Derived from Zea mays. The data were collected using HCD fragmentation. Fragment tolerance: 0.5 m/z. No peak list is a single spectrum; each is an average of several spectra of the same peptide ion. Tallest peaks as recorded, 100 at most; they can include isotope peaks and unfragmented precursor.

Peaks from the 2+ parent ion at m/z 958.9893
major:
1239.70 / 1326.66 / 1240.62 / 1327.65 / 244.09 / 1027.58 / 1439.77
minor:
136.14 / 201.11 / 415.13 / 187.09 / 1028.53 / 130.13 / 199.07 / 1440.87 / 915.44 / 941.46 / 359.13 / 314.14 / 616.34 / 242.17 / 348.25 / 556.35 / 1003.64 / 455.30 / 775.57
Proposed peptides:
* ENSFLSPDINLQELAAR (0.90)
PTMs: none; Monoisotopic mass: 1915.9640 Da; Order taken from the database: E1-N2, S3-F4, P7-D8, N10-R17
Assignments:
- b2+, 244.09
- b3-NH3+, 314.14
- b9+, 1003.64
- y9+, 1027.58
- y9+ isotope, 1028.53
- y11+, 1239.70
- y11+ isotope, 1240.62
- y12+, 1326.66
- y12+ isotope, 1327.65
- y13+, 1439.77
- y13+ isotope, 1440.87